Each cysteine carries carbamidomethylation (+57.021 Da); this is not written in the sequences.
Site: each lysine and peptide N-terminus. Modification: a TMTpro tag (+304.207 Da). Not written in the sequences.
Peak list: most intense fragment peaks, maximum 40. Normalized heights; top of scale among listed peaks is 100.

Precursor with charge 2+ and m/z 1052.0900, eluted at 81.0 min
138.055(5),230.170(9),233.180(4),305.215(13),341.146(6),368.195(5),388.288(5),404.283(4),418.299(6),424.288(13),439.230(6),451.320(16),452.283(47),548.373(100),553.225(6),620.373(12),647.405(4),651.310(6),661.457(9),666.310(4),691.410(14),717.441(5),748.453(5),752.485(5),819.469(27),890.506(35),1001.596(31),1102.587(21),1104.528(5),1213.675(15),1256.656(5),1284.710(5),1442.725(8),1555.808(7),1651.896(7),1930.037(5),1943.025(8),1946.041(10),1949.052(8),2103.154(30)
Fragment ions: cleaved tag (305.215); internal PNE (341.146); internal PAAQ (368.195); a1 (424.288); internal PAAQA (439.230); y1 (451.320); b1 (452.283); y2 (548.373); internal PDPNE (553.225); b3 (620.373); y3 (661.457); internal PDPNEI (666.310); b4 (691.410); b5 (819.469); b6 (890.506); y6 (1001.596); b8 (1102.587); y8 (1213.675); y9 (1284.710); b11 (1442.725); b12 (1555.808); y13 (1651.896)
Proposed peptide: FPAAQAPDPNEIPK [0.99]
Mods: only the fixed ones
Formula: C84[13C]14H153N19[15N]4O27
Theoretical neutral mass: 2102.1657 Da
Mass error: -0.1 ppm
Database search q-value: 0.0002

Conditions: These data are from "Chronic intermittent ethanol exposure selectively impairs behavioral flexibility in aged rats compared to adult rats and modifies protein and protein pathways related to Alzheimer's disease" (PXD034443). Source organism: Rattus norvegicus. Sample details: material: hippocampus; time: young adult (8 weeks old at start); tmt mix: ethanol gavage and water gavage rats; fraction: 3. The protein sample was treated with trypsin for digestion. Instrument of acquisition: Q Exactive HF.